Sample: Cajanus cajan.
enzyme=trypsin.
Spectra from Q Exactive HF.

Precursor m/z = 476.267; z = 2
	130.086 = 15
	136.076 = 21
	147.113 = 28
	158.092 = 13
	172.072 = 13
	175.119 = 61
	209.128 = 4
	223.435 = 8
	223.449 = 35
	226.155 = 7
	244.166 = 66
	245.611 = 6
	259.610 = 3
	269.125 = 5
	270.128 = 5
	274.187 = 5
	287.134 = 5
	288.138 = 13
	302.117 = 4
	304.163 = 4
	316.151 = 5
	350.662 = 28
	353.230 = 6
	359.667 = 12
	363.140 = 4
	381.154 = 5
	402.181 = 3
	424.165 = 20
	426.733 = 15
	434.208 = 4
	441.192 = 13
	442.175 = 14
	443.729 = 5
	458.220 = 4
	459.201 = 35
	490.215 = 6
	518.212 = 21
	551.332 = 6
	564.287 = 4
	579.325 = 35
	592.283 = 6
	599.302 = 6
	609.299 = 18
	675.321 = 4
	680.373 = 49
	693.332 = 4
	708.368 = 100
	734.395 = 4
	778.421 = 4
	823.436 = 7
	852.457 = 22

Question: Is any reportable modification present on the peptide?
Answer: None.

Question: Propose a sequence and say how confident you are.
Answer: VPRPEEPK (0.98)

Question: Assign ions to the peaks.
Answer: 708.368 [b6], 244.166 [y2], 680.373 [a6], 579.325 [b5], 147.113 [y1], 852.457 [y7], 609.299 [internal PRPEE], 130.086 [y1-NH3], 426.733 [y7 2+], 226.155 [y2-H2O], 353.230 [b3], 551.332 [a5], 599.302 [y5]

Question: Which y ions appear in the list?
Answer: y1, y2, y5 and y7.